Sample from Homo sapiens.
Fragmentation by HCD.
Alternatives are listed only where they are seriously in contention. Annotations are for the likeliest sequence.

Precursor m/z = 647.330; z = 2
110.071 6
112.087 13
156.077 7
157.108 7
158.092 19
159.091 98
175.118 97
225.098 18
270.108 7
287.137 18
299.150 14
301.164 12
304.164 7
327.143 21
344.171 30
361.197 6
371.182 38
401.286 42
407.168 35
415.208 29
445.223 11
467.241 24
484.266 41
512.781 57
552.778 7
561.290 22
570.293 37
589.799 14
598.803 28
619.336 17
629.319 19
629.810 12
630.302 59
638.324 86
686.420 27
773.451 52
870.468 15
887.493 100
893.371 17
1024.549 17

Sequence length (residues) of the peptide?
Residue count: 12.

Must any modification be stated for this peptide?
Yes. Modification(s): deamidation on N3.

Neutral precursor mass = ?
1292.645 Da, from (m/z − 1.00728) × 2.

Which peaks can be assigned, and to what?
y(1)+ +R (175.12), y(3)+ +LL (401.29), y(6)+ +GID (686.42), y(7)+ +S (773.45), y(8)+ +N (887.49), y(9)+ +H (1024.55), y(9)++ (512.78), y(10)++ +N[Deamidated] (570.29), y(11)++ +G (598.80), b(3)+ +PGN[Deamidated] (270.11), b(4)+ +H (407.17), b(9)+ (893.37), y(1)-H2O+ (157.11), y(1)-NH3+ (158.09), y(8)-NH3+ (870.47), y(10)-H2O++ (561.29), y(11)-H2O++ (589.80), precursor-H2O++ (638.32), imm. H (110.07), imm. R-NH3 (112.09)

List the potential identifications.
#1 PGN[Deamidated]HNSGIDLLR [very strong]

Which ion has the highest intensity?
For m/z 887.493, the assignment is y(8)+: the last 8 residues (NSGIDLLR), charge 1+.